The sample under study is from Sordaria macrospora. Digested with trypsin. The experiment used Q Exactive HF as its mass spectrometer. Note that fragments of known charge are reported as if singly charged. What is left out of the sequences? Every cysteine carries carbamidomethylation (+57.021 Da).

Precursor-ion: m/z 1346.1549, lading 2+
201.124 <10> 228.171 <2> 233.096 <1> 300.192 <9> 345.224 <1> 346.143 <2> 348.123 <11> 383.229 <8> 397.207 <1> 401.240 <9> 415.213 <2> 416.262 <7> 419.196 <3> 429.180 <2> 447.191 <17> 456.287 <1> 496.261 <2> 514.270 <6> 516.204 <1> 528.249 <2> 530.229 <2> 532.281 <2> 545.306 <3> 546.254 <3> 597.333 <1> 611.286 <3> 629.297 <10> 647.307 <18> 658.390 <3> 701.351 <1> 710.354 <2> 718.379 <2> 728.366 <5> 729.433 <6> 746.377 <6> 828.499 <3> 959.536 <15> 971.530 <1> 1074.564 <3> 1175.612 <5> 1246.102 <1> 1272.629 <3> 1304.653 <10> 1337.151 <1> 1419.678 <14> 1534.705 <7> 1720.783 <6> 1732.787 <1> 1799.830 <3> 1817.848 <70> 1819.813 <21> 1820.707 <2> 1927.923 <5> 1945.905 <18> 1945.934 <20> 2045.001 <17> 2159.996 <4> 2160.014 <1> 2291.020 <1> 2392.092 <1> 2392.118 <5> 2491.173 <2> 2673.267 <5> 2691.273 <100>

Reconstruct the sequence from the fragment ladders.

Charge 2+ and m/z 1346.1549 put the neutral mass of the precursor at 2690.295 Da.

With water plus a proton (19.018) as the starting point, the y ladder from the C-terminus reads:
y ion 345.224: +326.206 = a gap that this step does not resolve
y ion 416.262: +71.038 = A
y ion 545.306: +129.044 = E
y ion 658.390: +113.084 = L/I
y ion 729.433: +71.043 = A
y ion 828.499: +99.066 = V
y ion 959.536: +131.037 = M
y ion 1074.564: +115.028 = D
y ion 1175.612: +101.048 = T
y ion 1304.653: +129.041 = E
y ion 1419.678: +115.025 = D
y ion 1534.705: +115.027 = D
y ion 1720.783: +186.078 = W
y ion 1817.848: +97.065 = P
y ion 1945.934: +128.086 = K
y ion 2045.001: +99.067 = V
y ion 2160.014: +115.013 = D
y ion 2392.118: +232.104 = possibly M + T (order not shown)
y ion 2491.173: +99.055 = V
MH+ exceeds the last y ion by 200.13, corresponding to possibly L/I + S, or T + V (order not shown)

b ladder, read from the N-terminal end, beginning with a proton (1.007):
b2 201.124: +200.117 = possibly L/I + S, or T + V (order not shown)
b3 300.192: +99.068 = V
b4 401.240: +101.048 = T
b5 532.281: +131.041 = M
b6 647.307: +115.026 = D
b7 746.377: +99.070 = V
b9 971.530: +225.153 = possibly K + P (order not shown)
b11 1272.629: +301.099 = possibly D + W (order not shown)
b ion 1732.787: +460.158 = a gap that this step does not resolve

These singly charged ions give only part of the sequence: [200.117 Da]VTMDVKPWDDETDMVALEA[326.206 Da]. L is written for L/I.

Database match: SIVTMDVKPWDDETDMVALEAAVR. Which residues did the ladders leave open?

200.117 Da is SI, whose residues add up to 200.116.
326.206 Da is AVR, whose residues add up to 326.207.
The whole peptide comes to 2690.293 Da, against 2690.295 measured.

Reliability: 0.99
Fragment matches:
201.124 → b_2
228.171 → internal-VK
233.096 → internal-TM
300.192 → b_3
345.224 → y_3
346.143 → internal-MDV
348.123 → internal-TMD
383.229 → b_4-18
401.240 → b_4
416.262 → y_4
447.191 → internal-VTMD
514.270 → b_5-18
532.281 → b_5
545.306 → y_5
629.297 → b_6-18
647.307 → b_6
658.390 → y_6
718.379 → a_7
728.366 → b_7-18
729.433 → y_7
746.377 → b_7
828.499 → y_8
959.536 → y_9
971.530 → b_9
1074.564 → y_10
1175.612 → y_11
1246.102 → y_22^2
1272.629 → b_11
1304.653 → y_12
1337.151 → precursor-18^2
1419.678 → y_13
1534.705 → y_14
1720.783 → y_15
1732.787 → b_15
1799.830 → y_16-18
1817.848 → y_16
1927.923 → y_17-18
1945.934 → y_17
2045.001 → y_18
2160.014 → y_19
2392.118 → y_21
2491.173 → y_22